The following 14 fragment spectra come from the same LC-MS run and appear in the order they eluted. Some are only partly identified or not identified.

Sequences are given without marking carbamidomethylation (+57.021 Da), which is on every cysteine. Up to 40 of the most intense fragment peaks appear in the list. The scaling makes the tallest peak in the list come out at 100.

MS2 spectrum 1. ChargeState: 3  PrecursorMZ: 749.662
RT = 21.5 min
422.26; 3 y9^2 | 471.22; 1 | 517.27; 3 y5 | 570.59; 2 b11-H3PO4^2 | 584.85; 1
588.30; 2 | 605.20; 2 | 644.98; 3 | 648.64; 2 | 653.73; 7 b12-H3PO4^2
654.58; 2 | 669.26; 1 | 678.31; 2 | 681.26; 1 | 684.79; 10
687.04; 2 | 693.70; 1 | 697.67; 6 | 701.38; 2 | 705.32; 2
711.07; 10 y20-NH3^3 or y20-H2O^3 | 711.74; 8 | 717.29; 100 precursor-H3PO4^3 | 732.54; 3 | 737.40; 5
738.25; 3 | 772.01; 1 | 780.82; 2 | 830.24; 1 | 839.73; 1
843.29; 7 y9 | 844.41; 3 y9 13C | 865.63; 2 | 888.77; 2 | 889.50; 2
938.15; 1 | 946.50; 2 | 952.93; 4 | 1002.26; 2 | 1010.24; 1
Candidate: VKQDSES(ph)PKSAS(ph)PSAAGGQQK 0.65; alternatively VKQDSES(ph)PKS(ph)ASPSAAGGQQK 0.20; alternatively VKQDSESPKS(ph)AS(ph)PSAAGGQQK 0.10

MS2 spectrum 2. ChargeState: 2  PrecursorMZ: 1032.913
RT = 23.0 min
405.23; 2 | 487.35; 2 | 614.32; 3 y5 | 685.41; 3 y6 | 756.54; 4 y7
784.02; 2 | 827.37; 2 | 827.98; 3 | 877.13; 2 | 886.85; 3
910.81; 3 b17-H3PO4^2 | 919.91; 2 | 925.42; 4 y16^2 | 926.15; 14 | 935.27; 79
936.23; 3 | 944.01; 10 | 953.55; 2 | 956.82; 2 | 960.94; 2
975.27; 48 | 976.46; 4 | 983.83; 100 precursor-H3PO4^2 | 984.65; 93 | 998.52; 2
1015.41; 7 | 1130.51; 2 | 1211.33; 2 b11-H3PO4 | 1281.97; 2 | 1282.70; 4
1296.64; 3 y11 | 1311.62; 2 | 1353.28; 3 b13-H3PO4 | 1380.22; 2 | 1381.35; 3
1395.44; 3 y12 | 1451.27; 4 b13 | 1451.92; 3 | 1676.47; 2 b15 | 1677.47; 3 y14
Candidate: SKGDS(ph)DVS(ph)DEEAAPQNKK 0.70; alternatively S(ph)KGDSDVS(ph)DEEAAPQNKK 0.25

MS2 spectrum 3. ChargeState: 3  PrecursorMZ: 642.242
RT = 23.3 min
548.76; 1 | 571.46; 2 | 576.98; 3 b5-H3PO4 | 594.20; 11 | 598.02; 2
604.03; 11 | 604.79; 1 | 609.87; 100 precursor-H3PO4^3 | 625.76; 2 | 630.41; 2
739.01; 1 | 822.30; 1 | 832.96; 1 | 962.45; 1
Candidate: S(ph)NS(ph)PENKYSDSTGHNK 0.75; alternatively anything else 0.25

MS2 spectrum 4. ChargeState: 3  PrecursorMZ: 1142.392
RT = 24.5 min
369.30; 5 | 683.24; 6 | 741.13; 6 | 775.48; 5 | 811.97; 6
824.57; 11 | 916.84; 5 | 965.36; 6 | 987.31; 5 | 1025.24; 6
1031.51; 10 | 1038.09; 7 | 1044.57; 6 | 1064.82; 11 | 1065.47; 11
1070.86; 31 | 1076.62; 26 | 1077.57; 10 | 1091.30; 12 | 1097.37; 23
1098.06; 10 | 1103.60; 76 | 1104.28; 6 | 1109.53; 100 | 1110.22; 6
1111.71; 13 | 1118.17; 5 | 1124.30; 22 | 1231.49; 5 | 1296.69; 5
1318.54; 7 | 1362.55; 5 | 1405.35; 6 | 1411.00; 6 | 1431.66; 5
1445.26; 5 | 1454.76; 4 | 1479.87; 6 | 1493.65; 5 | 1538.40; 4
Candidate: none found

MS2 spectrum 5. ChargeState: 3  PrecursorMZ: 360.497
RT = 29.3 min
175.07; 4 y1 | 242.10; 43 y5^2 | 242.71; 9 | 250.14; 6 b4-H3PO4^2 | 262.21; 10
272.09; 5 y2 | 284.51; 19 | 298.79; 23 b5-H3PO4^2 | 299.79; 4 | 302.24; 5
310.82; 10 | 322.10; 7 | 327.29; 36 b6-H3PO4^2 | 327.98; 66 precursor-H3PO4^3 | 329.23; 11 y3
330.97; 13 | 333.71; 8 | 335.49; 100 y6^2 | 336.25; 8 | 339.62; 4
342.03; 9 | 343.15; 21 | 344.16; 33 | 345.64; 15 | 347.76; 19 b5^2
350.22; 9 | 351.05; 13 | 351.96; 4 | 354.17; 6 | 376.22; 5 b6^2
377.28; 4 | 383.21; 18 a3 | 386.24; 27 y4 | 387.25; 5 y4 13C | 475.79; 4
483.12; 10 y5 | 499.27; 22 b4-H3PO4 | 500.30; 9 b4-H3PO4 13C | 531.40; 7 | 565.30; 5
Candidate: S(ph)RSWPGGPR 0.70; alternatively SRS(ph)WPGGPR 0.30

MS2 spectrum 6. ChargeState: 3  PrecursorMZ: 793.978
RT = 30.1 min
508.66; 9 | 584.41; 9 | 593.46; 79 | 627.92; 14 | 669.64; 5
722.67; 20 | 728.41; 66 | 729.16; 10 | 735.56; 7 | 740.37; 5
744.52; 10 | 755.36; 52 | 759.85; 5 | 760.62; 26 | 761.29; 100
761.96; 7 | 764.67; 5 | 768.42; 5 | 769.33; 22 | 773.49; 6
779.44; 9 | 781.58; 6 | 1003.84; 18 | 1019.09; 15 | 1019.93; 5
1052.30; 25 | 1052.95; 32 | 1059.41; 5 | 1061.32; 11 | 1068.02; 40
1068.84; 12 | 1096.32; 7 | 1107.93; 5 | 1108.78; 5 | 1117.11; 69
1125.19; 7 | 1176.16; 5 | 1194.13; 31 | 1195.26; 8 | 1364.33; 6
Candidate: none found

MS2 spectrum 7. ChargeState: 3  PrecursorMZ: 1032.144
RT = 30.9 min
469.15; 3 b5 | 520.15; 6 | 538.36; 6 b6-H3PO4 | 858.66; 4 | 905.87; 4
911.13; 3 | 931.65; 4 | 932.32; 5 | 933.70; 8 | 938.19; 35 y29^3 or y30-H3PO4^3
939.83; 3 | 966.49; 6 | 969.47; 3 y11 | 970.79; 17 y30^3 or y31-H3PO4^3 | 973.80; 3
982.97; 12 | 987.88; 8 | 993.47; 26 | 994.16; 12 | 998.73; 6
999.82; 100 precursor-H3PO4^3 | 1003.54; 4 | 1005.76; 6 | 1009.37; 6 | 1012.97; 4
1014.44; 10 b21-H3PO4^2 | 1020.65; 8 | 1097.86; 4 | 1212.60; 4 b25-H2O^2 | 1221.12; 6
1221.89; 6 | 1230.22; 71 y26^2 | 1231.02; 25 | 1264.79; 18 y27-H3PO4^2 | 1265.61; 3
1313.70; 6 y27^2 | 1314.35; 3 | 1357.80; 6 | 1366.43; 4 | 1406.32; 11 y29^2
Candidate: SPVGKS(ph)PPATGSAYGSSQKEESAASGGAAYSK 0.60; alternatively SPVGKSPPATGS(ph)AYGSSQKEESAASGGAAYSK 0.10; alternatively S(ph)PVGKSPPATGSAYGSSQKEESAASGGAAYSK 0.05; alternatively anything else 0.25

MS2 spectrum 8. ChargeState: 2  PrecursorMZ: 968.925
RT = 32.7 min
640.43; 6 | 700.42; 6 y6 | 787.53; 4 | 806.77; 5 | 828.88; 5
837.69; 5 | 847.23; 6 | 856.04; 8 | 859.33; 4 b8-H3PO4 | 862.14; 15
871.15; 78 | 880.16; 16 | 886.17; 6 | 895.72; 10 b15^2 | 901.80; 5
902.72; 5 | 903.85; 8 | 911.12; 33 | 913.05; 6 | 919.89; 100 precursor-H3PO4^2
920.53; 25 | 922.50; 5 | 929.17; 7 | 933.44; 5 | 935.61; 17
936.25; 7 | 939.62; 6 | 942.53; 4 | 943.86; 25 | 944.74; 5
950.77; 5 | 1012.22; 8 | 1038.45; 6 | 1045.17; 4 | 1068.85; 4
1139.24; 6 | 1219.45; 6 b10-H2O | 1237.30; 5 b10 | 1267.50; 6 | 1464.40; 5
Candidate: SS(ph)RRSSSELS(ph)PEVVEK 0.10; alternatively SSRRS(ph)SSELS(ph)PEVVEK 0.10; alternatively SSRRSS(ph)SELS(ph)PEVVEK 0.10; alternatively SSRRSSS(ph)ELS(ph)PEVVEK 0.10; alternatively anything else 0.60

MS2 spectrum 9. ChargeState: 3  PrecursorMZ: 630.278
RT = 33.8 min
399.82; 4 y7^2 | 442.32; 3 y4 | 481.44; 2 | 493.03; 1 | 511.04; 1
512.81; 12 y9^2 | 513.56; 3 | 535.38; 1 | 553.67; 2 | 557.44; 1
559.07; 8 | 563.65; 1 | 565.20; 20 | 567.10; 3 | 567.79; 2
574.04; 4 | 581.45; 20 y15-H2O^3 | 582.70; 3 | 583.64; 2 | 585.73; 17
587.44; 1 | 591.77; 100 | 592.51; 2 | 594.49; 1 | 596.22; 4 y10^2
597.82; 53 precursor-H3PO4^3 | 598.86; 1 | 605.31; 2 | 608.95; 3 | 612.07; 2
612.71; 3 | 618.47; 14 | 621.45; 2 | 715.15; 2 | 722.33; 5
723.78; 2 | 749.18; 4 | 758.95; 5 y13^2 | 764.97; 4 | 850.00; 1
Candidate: ERSSS(ph)AS(ph)PELKDGLPR 0.55; alternatively ERSS(ph)SAS(ph)PELKDGLPR 0.20; alternatively ERS(ph)SSAS(ph)PELKDGLPR 0.20

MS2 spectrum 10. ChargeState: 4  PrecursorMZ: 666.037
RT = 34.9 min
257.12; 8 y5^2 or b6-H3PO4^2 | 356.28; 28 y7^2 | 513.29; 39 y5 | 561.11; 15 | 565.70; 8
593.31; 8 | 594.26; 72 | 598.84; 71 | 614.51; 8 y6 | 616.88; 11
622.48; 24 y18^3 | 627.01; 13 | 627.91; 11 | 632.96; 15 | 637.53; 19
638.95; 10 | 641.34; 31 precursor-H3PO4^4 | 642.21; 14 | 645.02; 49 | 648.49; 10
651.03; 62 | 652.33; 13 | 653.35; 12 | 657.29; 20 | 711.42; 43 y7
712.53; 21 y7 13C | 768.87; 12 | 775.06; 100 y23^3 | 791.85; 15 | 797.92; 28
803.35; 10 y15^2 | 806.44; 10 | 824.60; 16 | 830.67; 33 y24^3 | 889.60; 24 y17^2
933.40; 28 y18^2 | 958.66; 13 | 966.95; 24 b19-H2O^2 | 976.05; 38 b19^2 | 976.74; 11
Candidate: ATS(ph)PSSSVSGDFDDGHHSVPTPGPSR 0.50; alternatively ATSPS(ph)SSVSGDFDDGHHSVPTPGPSR 0.10; alternatively ATSPSS(ph)SVSGDFDDGHHSVPTPGPSR 0.10; alternatively ATSPSSS(ph)VSGDFDDGHHSVPTPGPSR 0.05; alternatively anything else 0.25

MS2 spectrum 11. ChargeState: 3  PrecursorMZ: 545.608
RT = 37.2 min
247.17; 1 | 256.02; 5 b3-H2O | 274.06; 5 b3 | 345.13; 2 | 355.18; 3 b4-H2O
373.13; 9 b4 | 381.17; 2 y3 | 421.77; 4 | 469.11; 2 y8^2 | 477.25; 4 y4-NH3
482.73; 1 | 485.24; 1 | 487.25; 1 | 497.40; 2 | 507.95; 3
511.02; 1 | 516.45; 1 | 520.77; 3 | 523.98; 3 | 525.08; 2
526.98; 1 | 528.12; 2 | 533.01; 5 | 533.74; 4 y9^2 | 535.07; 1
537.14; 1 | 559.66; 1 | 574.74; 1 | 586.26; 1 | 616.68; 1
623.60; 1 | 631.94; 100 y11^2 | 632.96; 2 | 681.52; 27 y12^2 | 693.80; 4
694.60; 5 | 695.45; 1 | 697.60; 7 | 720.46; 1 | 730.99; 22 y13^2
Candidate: SSVVPVEGCPELPHK 0.90

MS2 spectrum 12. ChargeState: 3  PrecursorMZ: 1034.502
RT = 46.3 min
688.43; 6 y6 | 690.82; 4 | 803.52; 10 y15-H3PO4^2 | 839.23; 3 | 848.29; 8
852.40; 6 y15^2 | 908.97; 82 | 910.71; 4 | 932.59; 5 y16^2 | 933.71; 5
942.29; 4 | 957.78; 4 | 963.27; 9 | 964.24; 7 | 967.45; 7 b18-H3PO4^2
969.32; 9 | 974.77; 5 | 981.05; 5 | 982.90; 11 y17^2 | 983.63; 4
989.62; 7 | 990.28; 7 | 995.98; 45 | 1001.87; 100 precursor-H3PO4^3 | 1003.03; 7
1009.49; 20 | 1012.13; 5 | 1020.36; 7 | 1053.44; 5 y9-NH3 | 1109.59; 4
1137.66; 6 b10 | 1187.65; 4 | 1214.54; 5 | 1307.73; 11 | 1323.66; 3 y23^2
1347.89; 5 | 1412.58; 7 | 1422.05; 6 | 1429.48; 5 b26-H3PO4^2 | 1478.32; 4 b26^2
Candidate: LKLTRPESLVTCPAQGS(ph)LQSS(ph)PAMEIK 0.55; alternatively LKLTRPESLVT(ph)CPAQGSLQSS(ph)PAMEIK 0.20; alternatively LKLTRPESLVTCPAQGS(ph)LQS(ph)SPAMEIK 0.10; alternatively LKLTRPESLVTCPAQGSLQS(ph)S(ph)PAMEIK 0.05

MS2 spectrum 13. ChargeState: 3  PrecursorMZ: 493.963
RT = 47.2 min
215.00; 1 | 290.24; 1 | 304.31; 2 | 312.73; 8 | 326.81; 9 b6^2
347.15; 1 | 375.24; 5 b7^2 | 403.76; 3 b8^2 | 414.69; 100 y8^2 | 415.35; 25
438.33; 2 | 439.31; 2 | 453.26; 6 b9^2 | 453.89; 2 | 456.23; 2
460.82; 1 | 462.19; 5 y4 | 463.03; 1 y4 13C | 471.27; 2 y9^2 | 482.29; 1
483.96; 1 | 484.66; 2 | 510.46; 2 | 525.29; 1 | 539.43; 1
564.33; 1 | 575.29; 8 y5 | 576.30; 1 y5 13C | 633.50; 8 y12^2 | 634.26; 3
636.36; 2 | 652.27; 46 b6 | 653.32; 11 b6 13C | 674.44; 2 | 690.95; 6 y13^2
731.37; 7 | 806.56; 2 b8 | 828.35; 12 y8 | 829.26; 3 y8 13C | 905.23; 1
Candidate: VDKPVLPGVLDISK 0.99

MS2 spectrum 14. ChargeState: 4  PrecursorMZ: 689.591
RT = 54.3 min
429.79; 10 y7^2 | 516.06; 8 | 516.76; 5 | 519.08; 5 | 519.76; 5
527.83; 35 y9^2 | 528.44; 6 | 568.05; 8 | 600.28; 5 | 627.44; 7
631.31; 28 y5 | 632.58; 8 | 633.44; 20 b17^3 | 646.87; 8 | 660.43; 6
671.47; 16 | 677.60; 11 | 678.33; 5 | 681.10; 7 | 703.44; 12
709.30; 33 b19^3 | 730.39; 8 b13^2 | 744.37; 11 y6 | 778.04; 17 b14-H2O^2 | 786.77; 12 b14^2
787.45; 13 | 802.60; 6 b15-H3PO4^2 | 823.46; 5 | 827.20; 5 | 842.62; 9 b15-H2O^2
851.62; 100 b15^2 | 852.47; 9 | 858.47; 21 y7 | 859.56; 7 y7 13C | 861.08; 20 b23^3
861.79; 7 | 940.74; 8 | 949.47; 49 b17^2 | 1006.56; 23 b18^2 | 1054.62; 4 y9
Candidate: DRSSS(ph)APNVHINTIEPVNIDDLIR 0.35; alternatively DRSS(ph)SAPNVHINTIEPVNIDDLIR 0.25; alternatively DRS(ph)SSAPNVHINTIEPVNIDDLIR 0.25; alternatively DRSSSAPNVHINT(ph)IEPVNIDDLIR 0.05

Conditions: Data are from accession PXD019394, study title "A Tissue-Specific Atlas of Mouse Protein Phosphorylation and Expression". Species sampled: Mus musculus. Sample details: run type: fraction series; material: testis; extract: phosphopeptides, SCX-IMAC enrichment; fraction: 11. Protein digestion was performed with trypsin. The mass spectrometer used was LTQ Orbitrap, with CID as the fragmentation method. Fragments were measured at unit resolution, so match them within 0.5 m/z.